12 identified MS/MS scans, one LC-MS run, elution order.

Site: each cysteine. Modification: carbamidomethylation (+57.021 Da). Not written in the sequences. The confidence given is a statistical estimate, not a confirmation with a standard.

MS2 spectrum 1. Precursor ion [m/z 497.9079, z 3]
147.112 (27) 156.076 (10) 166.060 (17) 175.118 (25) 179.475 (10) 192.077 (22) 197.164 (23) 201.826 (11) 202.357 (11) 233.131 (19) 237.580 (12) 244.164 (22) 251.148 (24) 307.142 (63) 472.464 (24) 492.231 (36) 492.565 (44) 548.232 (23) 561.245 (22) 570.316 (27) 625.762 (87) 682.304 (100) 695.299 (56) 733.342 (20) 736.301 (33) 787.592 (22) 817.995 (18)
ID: KIEEAEREAECK
How sure: fairly high
Peak assignments: 147.112 (y1), 307.142 (y2), 492.231 (precursor-NH3+++), 492.565 (precursor-NH3+++ M+1), 561.245 (y9++), 625.762 (y10++), 682.304 (y11++)

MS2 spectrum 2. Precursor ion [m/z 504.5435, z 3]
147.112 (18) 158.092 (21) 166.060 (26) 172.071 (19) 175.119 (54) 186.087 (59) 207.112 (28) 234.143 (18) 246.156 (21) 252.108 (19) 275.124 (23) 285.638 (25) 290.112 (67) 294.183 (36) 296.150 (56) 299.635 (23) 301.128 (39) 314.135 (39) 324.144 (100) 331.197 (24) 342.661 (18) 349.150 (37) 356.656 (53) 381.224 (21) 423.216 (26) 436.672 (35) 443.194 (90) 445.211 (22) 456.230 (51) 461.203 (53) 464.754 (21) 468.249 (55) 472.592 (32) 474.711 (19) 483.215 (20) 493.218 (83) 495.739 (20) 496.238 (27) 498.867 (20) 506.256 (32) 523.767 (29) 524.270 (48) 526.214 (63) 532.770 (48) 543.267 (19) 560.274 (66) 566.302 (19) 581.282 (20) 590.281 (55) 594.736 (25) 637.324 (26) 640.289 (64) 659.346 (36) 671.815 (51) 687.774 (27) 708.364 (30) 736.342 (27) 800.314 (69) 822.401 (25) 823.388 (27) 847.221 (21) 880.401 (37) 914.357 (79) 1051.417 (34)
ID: HWHHNCFSCAR
How sure: high
Peak assignments: 158.092 (y1-NH3), 175.119 (y1), 246.156 (y2), 252.108 (internal HN), 275.124 (internal HH), 296.150 (a2), 299.635 (b4++), 324.144 (b2), 356.656 (b5++), 436.672 (b6++), 443.194 (b3-H2O), 461.203 (b3), 493.218 (y4), 498.867 (precursor-NH3+++), 526.214 (y8++), 594.736 (y9++), 640.289 (y5), 687.774 (y10++), 800.314 (y6), 914.357 (y7), 1051.417 (y8)

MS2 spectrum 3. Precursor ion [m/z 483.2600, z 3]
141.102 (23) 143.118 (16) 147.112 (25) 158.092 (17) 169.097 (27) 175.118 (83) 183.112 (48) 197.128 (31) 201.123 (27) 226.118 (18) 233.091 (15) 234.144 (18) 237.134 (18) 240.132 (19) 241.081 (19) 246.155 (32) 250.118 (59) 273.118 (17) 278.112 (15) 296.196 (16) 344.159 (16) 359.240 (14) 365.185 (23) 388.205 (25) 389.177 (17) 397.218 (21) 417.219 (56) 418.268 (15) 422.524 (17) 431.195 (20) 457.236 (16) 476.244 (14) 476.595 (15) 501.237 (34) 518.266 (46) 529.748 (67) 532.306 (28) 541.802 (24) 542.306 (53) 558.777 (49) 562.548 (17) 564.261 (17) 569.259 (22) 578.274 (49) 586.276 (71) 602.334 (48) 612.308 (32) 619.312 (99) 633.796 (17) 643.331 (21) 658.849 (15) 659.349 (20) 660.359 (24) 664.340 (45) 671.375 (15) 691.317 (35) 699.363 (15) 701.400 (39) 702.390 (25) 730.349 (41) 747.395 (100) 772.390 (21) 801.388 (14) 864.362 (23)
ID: NYKPVVQTTGNAR
How sure: high
Peak assignments: 158.092 (y1-NH3), 175.118 (y1), 246.155 (y2), 250.118 (a2), 273.118 (internal TGN), 278.112 (b2), 296.196 (internal PVV), 365.185 (y7-H2O++), 389.177 (b3-NH3), 417.219 (y4), 457.236 (b8-NH3++), 501.237 (y5-NH3), 518.266 (y5), 619.312 (y6), 658.849 (y12-NH3++), 659.349 (y12-NH3++ M+1), 701.400 (b6), 730.349 (y7-NH3)

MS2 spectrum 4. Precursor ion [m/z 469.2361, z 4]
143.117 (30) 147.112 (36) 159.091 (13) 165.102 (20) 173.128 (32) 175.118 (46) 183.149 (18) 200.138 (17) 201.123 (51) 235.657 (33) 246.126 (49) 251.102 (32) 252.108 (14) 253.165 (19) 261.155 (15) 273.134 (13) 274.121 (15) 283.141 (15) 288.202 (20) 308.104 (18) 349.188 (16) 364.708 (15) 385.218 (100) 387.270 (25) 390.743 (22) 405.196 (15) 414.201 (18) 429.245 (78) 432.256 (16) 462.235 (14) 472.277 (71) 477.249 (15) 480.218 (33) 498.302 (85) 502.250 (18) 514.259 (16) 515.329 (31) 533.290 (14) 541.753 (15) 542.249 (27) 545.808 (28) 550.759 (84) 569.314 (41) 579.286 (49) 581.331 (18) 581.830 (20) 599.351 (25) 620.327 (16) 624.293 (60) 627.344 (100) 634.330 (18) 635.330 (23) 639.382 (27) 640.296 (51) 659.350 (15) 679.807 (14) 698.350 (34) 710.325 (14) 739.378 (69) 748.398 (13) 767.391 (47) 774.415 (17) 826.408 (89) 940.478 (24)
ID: IRDLEFCLEEHREK
How sure: high
Peak assignments: 147.112 (y1), 253.165 (b2-NH3), 385.218 (b3), 405.196 (y6-H2O++), 414.201 (y6++), 432.256 (y3), 462.235 (y7-NH3++), 498.302 (b4), 514.259 (internal RDLE), 541.753 (y8-H2O++), 542.249 (y8-NH3++), 550.759 (y8++), 569.314 (y4), 599.351 (a5), 624.293 (y9++), 627.344 (b5), 679.807 (y10-H2O++), 698.350 (y5), 774.415 (b6), 940.478 (y7)

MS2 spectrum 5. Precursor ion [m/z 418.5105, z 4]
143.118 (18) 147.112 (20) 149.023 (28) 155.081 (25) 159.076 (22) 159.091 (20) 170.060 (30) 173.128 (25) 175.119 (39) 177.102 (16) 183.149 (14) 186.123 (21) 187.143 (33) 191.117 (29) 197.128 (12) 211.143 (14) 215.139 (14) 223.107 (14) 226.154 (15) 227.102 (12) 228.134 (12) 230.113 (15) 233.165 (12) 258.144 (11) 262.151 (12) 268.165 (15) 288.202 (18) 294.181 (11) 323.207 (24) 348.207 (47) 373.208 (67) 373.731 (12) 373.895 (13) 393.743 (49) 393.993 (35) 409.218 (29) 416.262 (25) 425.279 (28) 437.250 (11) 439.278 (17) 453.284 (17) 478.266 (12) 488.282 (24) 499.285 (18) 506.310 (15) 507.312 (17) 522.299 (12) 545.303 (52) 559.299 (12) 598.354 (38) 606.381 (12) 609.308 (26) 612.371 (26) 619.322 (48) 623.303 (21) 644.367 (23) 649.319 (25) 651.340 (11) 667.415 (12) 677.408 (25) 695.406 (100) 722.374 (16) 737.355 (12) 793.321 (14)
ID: VPGLGKPLTLPPKPEK
How sure: fairly high
Peak assignments: 147.112 (y1), 197.128 (b2), 226.154 (a3), 228.134 (internal GLG), 258.144 (y2-H2O), 268.165 (b6-NH3++), 323.207 (internal PPK), 348.207 (y6++), 373.208 (y3), 373.895 (y10+++), 393.743 (y15++++), 393.993 (y15++++ M+1), 453.284 (internal PGLGK), 598.354 (y5), 695.406 (y6)

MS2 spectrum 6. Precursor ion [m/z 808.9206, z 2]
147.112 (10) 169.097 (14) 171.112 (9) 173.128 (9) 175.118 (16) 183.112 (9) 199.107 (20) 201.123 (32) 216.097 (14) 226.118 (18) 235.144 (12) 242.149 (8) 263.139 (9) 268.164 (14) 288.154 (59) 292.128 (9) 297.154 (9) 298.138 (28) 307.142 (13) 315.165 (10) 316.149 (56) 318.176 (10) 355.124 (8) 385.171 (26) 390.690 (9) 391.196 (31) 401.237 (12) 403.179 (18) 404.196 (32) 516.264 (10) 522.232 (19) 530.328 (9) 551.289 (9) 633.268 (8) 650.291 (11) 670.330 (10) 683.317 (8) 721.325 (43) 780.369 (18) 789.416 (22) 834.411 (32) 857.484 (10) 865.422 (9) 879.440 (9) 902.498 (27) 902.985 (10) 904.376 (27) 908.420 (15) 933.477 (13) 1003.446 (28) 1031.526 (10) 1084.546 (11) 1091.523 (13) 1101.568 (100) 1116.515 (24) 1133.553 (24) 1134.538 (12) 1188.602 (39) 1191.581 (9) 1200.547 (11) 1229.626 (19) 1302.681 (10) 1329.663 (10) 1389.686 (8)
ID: LSDLSPAVIAQTNCK
How sure: high
Peak assignments: 147.112 (y1), 169.097 (internal PA), 171.112 (internal AV), 173.128 (a2), 183.112 (b2-H2O), 201.123 (b2), 216.097 (internal TN), 268.164 (internal PAV), 288.154 (a3), 298.138 (b3-H2O), 307.142 (y2), 316.149 (b3), 403.179 (internal SDLS), 516.264 (b5), 522.232 (y4), 551.289 (y10++), 633.268 (y5-NH3), 650.291 (y5), 721.325 (y6), 834.411 (y7), 933.477 (y8), 1084.546 (y10-NH3), 1101.568 (y10), 1188.602 (y11)

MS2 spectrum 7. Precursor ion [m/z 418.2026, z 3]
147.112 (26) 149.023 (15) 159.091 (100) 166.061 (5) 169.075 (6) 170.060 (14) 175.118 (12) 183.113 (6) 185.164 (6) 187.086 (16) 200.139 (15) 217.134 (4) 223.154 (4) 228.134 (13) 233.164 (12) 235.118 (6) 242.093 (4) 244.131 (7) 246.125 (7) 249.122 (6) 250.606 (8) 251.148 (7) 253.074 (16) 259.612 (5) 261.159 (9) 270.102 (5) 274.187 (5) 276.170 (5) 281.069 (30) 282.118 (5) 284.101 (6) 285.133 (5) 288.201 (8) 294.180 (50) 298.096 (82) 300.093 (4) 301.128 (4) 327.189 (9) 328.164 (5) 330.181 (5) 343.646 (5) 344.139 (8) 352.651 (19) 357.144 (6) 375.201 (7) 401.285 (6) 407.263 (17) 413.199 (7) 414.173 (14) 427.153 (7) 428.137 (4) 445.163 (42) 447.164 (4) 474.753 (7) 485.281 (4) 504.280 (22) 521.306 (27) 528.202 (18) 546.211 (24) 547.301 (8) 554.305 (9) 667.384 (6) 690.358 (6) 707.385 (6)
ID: CHFTWNLFK
How sure: high
Peak assignments: 147.112 (y1), 159.091 (imm W), 200.139 (internal NL-CO), 228.134 (internal NL), 249.122 (internal FT), 261.159 (y4++), 270.102 (a2), 276.170 (y2-H2O), 285.133 (internal HF), 294.180 (y2), 298.096 (b2), 301.128 (internal WN), 375.201 (internal NLF), 407.263 (y3), 427.153 (b3-H2O), 445.163 (b3), 504.280 (y4-NH3), 521.306 (y4), 528.202 (b4-H2O), 546.211 (b4), 690.358 (y5-NH3), 707.385 (y5)

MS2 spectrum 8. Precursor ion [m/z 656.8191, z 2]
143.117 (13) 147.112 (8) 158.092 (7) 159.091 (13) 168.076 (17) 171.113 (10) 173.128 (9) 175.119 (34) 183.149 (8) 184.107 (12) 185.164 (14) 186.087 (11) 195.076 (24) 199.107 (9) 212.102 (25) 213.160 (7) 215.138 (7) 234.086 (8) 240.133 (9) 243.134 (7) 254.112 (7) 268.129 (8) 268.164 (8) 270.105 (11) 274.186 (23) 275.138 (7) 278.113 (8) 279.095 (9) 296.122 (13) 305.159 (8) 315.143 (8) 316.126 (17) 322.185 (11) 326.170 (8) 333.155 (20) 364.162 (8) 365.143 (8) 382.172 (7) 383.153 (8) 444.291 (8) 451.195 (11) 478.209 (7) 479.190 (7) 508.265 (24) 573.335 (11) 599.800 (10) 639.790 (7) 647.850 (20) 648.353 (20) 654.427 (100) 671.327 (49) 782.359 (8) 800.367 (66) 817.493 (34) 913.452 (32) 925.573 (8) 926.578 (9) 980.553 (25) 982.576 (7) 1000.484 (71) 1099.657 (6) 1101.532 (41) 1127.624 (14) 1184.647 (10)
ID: NPTSIEYWFR
How sure: high
Peak assignments: 158.092 (y1-NH3), 159.091 (imm W), 171.113 (internal PT-CO), 175.119 (y1), 184.107 (a2), 195.076 (b2-NH3), 199.107 (internal PT), 212.102 (b2), 215.138 (internal IE-CO), 243.134 (internal IE), 296.122 (b3-NH3), 305.159 (y2-NH3), 322.185 (y2), 382.172 (b4-H2O), 383.153 (b4-NH3), 479.190 (internal EYW), 508.265 (y3), 599.800 (y9++), 671.327 (y4), 782.359 (y5-H2O), 800.367 (y5), 913.452 (y6), 1000.484 (y7), 1101.532 (y8)

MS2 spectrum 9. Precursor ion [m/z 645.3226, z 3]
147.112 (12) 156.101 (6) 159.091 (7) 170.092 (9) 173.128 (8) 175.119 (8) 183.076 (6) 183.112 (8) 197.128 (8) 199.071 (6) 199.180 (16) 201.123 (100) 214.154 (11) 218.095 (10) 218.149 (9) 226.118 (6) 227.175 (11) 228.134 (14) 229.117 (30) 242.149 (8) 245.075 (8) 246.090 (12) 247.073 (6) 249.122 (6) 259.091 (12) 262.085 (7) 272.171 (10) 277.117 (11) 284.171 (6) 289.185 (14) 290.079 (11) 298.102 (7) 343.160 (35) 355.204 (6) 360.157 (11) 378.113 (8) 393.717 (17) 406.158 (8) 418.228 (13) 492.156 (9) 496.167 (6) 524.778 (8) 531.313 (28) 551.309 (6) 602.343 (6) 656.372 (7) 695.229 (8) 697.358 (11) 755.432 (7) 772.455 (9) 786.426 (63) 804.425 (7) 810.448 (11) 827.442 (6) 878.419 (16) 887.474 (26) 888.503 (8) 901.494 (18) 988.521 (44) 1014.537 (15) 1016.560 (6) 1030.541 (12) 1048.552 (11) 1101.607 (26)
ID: DINMMDILTTPSMAKPR
How sure: high
Peak assignments: 175.119 (y1), 199.180 (internal IL-CO), 201.123 (a2), 218.095 (internal NM-CO), 227.175 (internal IL), 228.134 (internal IN), 229.117 (b2), 246.090 (internal NM), 247.073 (internal MD), 272.171 (y2), 343.160 (b3), 360.157 (internal MDI), 378.113 (internal MMD), 393.717 (y7++), 492.156 (internal NMMD), 551.309 (y10++), 602.343 (y5), 786.426 (y7), 887.474 (y8), 988.521 (y9), 1101.607 (y10)

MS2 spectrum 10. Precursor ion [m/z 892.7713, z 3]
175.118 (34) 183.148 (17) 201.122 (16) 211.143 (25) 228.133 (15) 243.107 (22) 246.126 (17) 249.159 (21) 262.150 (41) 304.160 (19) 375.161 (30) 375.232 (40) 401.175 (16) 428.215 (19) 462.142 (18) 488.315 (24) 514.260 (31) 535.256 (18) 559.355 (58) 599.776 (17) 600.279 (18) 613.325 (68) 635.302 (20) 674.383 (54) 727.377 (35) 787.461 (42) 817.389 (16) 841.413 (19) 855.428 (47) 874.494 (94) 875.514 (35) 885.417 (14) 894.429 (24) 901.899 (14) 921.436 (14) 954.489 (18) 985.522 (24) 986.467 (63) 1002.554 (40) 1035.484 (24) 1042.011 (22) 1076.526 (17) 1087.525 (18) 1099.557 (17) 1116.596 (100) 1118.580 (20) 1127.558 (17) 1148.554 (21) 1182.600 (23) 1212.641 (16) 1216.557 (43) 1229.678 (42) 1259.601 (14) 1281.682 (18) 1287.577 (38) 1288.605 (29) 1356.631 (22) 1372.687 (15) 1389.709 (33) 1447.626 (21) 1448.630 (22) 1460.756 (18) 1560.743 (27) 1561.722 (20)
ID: REDIVNQMTEACLNQSLDALLSR
How sure: high
Peak assignments: 175.118 (y1), 201.122 (internal SL), 228.133 (internal LN), 243.107 (internal NQ), 262.150 (y2), 375.232 (y3), 401.175 (b3), 428.215 (b7++), 488.315 (y4), 514.260 (b4), 535.256 (b9-H2O++), 559.355 (y5), 599.776 (b10-H2O++), 600.279 (b10-H2O++ M+1), 613.325 (b5), 635.302 (b11-H2O++), 674.383 (y6), 727.377 (b6), 787.461 (y7), 855.428 (b7), 874.494 (y8), 901.899 (b15++), 985.522 (y9-NH3), 986.467 (b8), 1002.554 (y9), 1087.525 (b9), 1099.557 (y10-NH3), 1116.596 (y10), 1212.641 (y11-NH3), 1216.557 (b10), 1229.678 (y11), 1259.601 (a11), 1287.577 (b11), 1372.687 (y12-NH3), 1389.709 (y12), 1447.626 (b12), 1448.630 (b12 M+1), 1460.756 (y13)

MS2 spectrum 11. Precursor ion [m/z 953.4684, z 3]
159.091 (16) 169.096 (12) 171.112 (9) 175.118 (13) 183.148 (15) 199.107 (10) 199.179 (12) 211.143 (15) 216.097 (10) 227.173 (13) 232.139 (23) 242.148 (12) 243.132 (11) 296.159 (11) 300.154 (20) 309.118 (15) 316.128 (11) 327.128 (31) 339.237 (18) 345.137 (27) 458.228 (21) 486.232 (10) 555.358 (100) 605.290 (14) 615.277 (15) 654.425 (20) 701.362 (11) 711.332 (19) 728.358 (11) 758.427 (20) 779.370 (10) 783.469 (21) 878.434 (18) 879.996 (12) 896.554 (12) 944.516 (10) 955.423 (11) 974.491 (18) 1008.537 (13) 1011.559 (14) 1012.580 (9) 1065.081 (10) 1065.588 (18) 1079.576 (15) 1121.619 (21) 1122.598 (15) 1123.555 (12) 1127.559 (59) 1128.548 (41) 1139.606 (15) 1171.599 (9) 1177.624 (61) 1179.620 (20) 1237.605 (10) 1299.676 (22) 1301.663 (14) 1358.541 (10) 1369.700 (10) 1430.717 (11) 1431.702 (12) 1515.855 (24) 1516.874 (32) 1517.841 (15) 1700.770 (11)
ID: ESQIFPPTTGGAELMCQDLEVPLLGR
How sure: fairly high
Peak assignments: 175.118 (y1), 216.097 (internal TGG), 232.139 (y2), 296.159 (internal PPT), 327.128 (b3-H2O), 345.137 (b3), 555.358 (y5), 605.290 (b5), 654.425 (y6), 783.469 (y7), 896.554 (y8), 1121.619 (y10-H2O), 1127.559 (y21++), 1299.676 (y11), 1430.717 (y12)
Another precursor seems to contribute: IGEWELIQESGVPLKPLFGPGYTGIR/3 at m/z 952.85, with 171.112 (b2), 300.154 (b3), 486.232 (b4), 615.277 (b5), 728.358 (b6), 1177.624 (y11), 1515.855 (y14)

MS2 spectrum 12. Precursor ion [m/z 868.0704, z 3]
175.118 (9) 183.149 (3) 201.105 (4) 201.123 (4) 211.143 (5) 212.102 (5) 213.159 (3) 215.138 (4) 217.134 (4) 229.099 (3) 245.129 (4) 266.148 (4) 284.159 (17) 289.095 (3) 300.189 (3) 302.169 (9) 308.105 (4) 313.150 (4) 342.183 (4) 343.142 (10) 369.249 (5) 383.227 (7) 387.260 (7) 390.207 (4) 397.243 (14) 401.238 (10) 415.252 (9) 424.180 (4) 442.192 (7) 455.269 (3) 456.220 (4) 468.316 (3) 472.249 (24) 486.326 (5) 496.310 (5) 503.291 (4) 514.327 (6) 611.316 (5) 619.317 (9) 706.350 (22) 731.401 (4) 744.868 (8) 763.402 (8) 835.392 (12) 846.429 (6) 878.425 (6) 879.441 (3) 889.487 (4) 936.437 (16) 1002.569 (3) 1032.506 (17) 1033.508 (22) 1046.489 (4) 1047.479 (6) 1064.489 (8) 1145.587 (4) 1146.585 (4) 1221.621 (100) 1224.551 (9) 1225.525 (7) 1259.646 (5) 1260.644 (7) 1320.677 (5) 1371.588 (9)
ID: GTATEPLMLMSVFCQTESFPAER
How sure: fairly high
Peak assignments: 175.118 (y1), 212.102 (b3-H2O), 313.150 (b4-H2O), 342.183 (internal PLM), 442.192 (b5-H2O), 455.269 (internal PLML), 472.249 (y4), 619.317 (y5), 706.350 (y6), 835.392 (y7), 936.437 (y8), 1046.489 (y9-H2O), 1047.479 (y9-NH3), 1064.489 (y9), 1371.588 (y11)
Another precursor seems to contribute: LTSLVPFVDAFQLER/2 at m/z 867.97, with 215.138 (b2), 302.169 (b3), 415.252 (b4), 763.402 (y6), 1221.621 (y10)

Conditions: Sample organism: Homo sapiens. Proximity biotinylation (FBF1-BirA or CENEXIN1-APEX2), streptavidin pull-down; BirA samples by SDS-PAGE whole-lane in-gel trypsin digestion, APEX2 samples by on-bead digestion; label-free LC-MS/MS on Q Exactive. Recorded for this sample: strain: RPTEC/TERT1; material: renal proximal tubular epithelial cells; genotype: APEX2 only; extract: streptavidin enrichment of biotinylated proteins. The digest was prepared with trypsin. The measurements were made on Q Exactive.